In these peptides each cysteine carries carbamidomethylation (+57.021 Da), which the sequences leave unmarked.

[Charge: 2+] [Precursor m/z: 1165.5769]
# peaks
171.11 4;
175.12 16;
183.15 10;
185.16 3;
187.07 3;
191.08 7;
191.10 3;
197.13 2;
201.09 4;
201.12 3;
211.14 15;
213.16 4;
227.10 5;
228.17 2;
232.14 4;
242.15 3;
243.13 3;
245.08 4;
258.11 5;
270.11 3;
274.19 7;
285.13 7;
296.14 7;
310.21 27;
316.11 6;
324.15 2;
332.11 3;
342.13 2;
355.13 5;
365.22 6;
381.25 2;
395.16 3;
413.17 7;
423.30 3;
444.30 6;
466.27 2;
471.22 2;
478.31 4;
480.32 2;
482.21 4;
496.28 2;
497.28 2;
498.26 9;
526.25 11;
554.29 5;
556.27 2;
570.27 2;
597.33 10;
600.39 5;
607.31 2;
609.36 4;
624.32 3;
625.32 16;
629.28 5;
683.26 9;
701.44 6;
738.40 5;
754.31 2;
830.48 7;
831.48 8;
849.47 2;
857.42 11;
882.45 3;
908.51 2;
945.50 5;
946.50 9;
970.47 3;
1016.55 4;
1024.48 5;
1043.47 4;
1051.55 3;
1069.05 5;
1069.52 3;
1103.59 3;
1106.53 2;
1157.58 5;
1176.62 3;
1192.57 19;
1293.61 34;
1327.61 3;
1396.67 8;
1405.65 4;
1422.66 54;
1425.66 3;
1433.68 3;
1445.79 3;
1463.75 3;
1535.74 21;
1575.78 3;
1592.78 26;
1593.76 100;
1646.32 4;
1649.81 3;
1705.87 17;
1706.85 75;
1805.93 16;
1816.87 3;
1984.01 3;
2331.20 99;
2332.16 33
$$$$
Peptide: ADEPLVLGIETSCDETGVGIVR (99%)
Theoretical neutral mass: 2329.1471 Da | Matched intensity: 33% | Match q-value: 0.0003 | Source protein: tRNA N6-adenosine threonylcarbamoyltransferase (tsaD2, A0ABY3Z3U0) | Position in protein: 2-23 | Protein's organism: Streptomyces rimosus | Precursor neutral mass: 2329.139 Da | Order not fixed by the main ion series: A1-D2, S12-C13, G17-V18, G19-I20
Peak labels: {"y1": 175.12, "b2": 187.07, "y2": 274.19, "int. PLV": 310.21, "b3": 316.11, "b4-H2O": 395.16, "b4": 413.17, "int. PLVL": 423.30, "y4": 444.30, "int. PLVLG": 480.32, "a5": 498.26, "b5": 526.25, "a6": 597.33, "y6": 600.39, "b6-H2O": 607.31, "b6": 625.32, "y7": 701.44, "b7": 738.40, "y8": 830.48, "b9": 908.51, "y9": 945.50, "y11": 1192.57, "y12": 1293.61, "y13": 1422.66, "y14": 1535.74, "y15": 1592.78}

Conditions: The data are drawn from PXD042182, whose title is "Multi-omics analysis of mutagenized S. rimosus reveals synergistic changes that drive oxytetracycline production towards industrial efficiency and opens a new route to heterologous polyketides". The sample was taken from Streptomyces rimosus subsp. rimosus. Enzymatic digestion was performed using trypsin. MS used: Q Exactive HF. The peak lists were processed by MaxQuant, which moves fragments of known charge to their 1+ m/z.